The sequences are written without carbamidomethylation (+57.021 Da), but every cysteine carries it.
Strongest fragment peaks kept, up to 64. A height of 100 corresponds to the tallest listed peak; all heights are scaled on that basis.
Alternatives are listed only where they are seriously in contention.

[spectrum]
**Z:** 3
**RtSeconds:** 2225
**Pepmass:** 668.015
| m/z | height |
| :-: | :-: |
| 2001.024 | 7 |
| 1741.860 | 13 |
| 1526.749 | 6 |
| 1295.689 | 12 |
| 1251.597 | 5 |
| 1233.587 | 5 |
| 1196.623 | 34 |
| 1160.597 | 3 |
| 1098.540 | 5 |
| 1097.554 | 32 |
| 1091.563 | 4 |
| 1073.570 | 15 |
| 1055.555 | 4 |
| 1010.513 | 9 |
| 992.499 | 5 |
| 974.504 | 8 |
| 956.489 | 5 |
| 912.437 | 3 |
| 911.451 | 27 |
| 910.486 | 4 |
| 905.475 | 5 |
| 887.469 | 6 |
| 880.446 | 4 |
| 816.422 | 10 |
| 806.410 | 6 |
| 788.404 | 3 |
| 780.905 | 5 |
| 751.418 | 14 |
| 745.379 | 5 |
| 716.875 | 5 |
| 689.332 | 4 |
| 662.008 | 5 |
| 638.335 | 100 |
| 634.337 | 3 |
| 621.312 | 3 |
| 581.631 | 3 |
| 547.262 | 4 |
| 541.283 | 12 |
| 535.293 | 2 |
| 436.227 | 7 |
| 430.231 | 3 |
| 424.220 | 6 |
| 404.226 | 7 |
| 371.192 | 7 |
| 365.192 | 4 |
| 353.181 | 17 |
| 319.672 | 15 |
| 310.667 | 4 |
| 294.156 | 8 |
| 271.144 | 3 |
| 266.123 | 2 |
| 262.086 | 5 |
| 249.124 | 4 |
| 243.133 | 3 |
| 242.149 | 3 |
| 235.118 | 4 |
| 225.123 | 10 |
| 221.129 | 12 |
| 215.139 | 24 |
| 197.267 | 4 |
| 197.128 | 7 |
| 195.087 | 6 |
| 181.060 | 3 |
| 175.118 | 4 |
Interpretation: ELQAAGHVVSVCLPHTQR (prob. 99%)
Mods: only the fixed ones; Calculated monoisotopic mass: 2001.0214 Da; Protein: Survival protein SurE-like phosphatase/nucleotidase domain-containing protein (SMACR_03377, A0A8S8ZWI1); Residues the ladder does not order: E1-L2, T16-Q17
Fragment assignments:
638.34 y5
1196.62 y10
1097.55 y9
911.45 y7
215.14 a2
353.18 b3-H2O
319.67 y5²⁺
1073.57 b11-H2O
751.42 y6
1741.86 y16-H2O
1295.69 y11
541.28 y4
225.12 b2-H2O
816.42 y15²⁺
1010.51 y8
974.50 b10-H2O
294.16 internal GHV
371.19 b3
404.23 y3
424.22 b4-H2O
195.09 internal GH
887.47 b9-H2O
806.41 b8
905.48 b9
716.88 y12²⁺
992.50 b10
662.01 parent-H2O³⁺
745.38 y13²⁺
780.91 y14²⁺
1251.60 b12
1233.59 b12-H2O
310.67 y5-H2O²⁺
880.45 y16²⁺
689.33 b7-H2O
175.12 y1
235.12 internal PH
1091.56 b11
365.19 internal AGHV
243.13 b2
242.15 internal LQ
788.40 b8-H2O
621.31 y5-NH3
271.14 y4²⁺
266.12 internal AGH

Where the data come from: The analysed material came from Sordaria macrospora. Recorded for this sample: strain: R19027 (wild type); genotype: wild type; genome: PRJNA391581; material: mycelium; time: 7 days; medium: BMM liquid medium; method: trypsin digestion, pH 8. Enzymatic digestion was performed using trypsin.